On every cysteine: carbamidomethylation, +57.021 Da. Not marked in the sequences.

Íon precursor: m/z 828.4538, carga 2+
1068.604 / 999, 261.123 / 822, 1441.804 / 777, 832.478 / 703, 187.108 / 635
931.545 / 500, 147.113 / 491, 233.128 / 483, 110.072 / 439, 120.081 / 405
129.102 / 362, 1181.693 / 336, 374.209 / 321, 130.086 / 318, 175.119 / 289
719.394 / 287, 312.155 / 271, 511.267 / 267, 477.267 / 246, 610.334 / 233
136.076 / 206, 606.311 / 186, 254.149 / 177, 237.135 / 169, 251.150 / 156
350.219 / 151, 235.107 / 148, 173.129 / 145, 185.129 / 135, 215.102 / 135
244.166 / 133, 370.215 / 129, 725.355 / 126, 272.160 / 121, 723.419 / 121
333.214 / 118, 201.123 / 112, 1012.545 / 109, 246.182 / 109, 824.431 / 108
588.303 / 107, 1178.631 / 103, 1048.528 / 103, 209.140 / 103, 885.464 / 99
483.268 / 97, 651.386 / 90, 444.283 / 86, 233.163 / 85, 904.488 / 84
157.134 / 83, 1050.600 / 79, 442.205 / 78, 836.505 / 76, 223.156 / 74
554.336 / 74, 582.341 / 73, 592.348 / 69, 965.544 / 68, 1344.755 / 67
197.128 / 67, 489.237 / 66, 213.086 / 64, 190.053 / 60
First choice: DVPYLHVLLEGSSVK [99%]
PTMs: none; Mass error: +0.0 ppm; Matched intensity: 76%
Marked peaks:
ion	m/z
imm. H	110.072
y(1)-H2O+	129.102
y(1)-NH3+	130.086
imm. Y	136.076
y(1)+	147.113
a(2)+	187.108
internal-VP	197.128
internal-HV-CO	209.140
b(2)+	215.102
internal-LH-CO	223.156
internal-PY-CO	233.128
internal-HV	237.135
y(2)+	246.182
internal-LH	251.150
internal-PY	261.123
b(3)+	312.155
y(3)+	333.214
internal-LHV	350.219
internal-PYL	374.209
y(5)+	477.267
internal-PYLH	511.267
y(11)-H2O++	582.341
b(5)+	588.303
y(6)+	606.311
internal-PYLHV	610.334
y(7)+	719.394
internal-PYLHVL	723.419
b(6)+	725.355
b(7)+	824.431
y(8)+	832.478
y(9)+	931.545
b(9)+	1050.600
y(10)+	1068.604
y(11)+	1181.693
y(12)+	1344.755
y(13)+	1441.804

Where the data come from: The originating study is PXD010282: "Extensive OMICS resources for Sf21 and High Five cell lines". Species in the dataset: Spodoptera frugiperda and Trichoplusia ni. Recorded for this sample: strain: Sf21; material: cells; extract: tryptic peptides, high pH reversed-phase prefractionated; method: MaxQuant Andromeda peak list, HCD FTMS. Digested with trypsin. Fragments with a clear isotope pattern were recalculated as singly charged ions.